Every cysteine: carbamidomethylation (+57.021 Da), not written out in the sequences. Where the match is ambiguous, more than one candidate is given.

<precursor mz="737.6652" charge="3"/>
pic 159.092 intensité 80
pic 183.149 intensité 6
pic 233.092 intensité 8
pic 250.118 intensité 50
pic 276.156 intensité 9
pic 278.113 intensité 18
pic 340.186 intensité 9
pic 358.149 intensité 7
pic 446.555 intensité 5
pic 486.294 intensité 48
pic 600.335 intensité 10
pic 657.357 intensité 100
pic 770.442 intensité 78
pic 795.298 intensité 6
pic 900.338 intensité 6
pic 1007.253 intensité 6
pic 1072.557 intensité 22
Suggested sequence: NYDGSWTEWGNMIGNPIEK
ID confidence: 90%
Runners-up: n/a
Matched intensity: 92% | Cleavages seen: 7 of 18 | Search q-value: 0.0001 | Organism: Nitrososphaera viennensis | Precursor neutral mass: 2209.974 Da | Order taken from the database: N1-Y2, D3-W9, G10-M12, P16-I17, E18-K19
Peak annotations:
276.16	y2
486.29	y4
600.34	y5
657.36	y6
770.44	y7
1072.56	y10
278.11	b2
250.12	a2
340.19	int PIE
358.15	int WGN
159.09	imm. W

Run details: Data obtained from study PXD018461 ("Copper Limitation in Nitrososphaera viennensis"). The sample derives from Nitrososphaera viennensis EN76. Sample conditions: strain: EN76; material: cells; treatment: copper limitation (TETA chelator); time: 13 days; extract: TRIzol protein extract. The proteins underwent trypsin digestion. The measurements were made on Q Exactive Plus. Where isotope peaks gave a fragment's charge, it was converted to its singly charged m/z.